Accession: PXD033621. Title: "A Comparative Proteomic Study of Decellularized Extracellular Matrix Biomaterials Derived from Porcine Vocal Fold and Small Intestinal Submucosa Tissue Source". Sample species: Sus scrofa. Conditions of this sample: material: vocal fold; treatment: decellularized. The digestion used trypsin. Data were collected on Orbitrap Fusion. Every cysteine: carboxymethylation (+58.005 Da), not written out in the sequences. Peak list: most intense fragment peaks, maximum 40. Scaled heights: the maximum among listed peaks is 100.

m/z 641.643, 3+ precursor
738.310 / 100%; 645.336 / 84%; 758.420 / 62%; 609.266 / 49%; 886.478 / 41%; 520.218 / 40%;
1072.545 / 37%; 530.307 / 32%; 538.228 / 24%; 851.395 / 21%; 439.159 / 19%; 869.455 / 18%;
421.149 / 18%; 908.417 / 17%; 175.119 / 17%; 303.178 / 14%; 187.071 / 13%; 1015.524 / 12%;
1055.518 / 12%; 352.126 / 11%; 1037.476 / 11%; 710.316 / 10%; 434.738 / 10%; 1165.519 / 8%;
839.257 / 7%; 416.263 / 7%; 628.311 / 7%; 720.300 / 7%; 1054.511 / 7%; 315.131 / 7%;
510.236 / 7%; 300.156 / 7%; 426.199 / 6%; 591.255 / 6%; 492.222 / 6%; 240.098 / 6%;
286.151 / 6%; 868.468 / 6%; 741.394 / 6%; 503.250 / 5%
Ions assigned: y1 175.119; internal AD 187.071; y2-NH3 286.151; internal VAE 300.156; y2 303.178; internal GEQ 315.131; b3 352.126; y3 416.263; b4-H2O 421.149; b8++ 426.199; y7-H2O++ 434.738; b4 439.159; a5 510.236; b5-H2O 520.218; y4 530.307; b5 538.228; b6-H2O 591.255; b6 609.266; y5-NH3 628.311; y5 645.336; a7 710.316; b7-H2O 720.300; b7 738.310; y6-NH3 741.394; y6 758.420; b8 851.395; y7-H2O 868.468; y7-NH3 869.455; y7 886.478; b9 908.417; y8 1015.524; y9-NH3 1055.518; y9 1072.545; b11 1165.519
Proposed peptide: [+27.9949]-HADSVAELGEQIDNLQR
Estimated probability: 85%
Could also be: something unlisted (15%)
PTMs: formylation on the N-terminus
Chemical formula: C79H127N25O31
Calculated monoisotopic mass: 1921.9130 Da
Bond coverage: 14 of 16
Precursor neutral mass: 1921.907 Da
Stretches of unproven order: H1-D3